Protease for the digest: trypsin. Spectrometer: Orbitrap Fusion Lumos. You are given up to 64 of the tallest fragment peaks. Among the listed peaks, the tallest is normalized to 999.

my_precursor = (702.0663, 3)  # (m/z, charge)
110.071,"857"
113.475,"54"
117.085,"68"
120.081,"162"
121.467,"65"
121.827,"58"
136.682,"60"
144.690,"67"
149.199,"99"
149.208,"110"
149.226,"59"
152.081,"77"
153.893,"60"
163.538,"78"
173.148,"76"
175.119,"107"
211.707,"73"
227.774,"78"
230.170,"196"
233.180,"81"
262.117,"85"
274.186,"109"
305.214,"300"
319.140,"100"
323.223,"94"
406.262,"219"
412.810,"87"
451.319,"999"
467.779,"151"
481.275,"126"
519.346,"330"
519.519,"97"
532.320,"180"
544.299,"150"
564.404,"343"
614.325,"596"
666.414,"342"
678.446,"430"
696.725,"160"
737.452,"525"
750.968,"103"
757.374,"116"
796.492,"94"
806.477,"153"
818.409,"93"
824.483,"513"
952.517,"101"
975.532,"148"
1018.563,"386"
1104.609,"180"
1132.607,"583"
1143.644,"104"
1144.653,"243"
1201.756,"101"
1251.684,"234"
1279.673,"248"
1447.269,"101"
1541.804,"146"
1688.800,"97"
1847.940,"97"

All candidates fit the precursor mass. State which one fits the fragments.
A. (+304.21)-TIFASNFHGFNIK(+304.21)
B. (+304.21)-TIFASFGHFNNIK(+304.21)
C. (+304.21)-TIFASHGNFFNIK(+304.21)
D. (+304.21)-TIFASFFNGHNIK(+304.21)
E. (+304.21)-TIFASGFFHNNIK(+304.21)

Choose C, (+304.21)-TIFASHGNFFNIK(+304.21). Matched b and y ion counts: 9 for A, 8 for B, 13 for C, 8 for D and 8 for E.

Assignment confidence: high
Annotated peaks:
| m/z | ion |
|---|---|
| 451.319 | y1 +K(+304.21) |
| 564.404 | y2 +I |
| 678.446 | y3 +N |
| 1143.644 | y7 |
| 406.262 | b1 +(+304.21)-T |
| 519.346 | b2 +I |
| 666.414 | b3 +F |
| 737.452 | b4 +A |
| 824.483 | b5 +S |
| 481.275 | b6^2+ +H |
| 1018.563 | b7 +G |
| 1132.607 | b8 +N |
| 1279.673 | b9 +F |
| 806.477 | b5-H2O |
| 796.492 | a5 |
| 1104.609 | a8 |
| 1251.684 | a9 |
| 262.117 | internal NF |
| 319.140 | internal GNF |
| 110.071 | H immonium |
| 120.081 | F immonium |
| 305.214 | cleaved tag |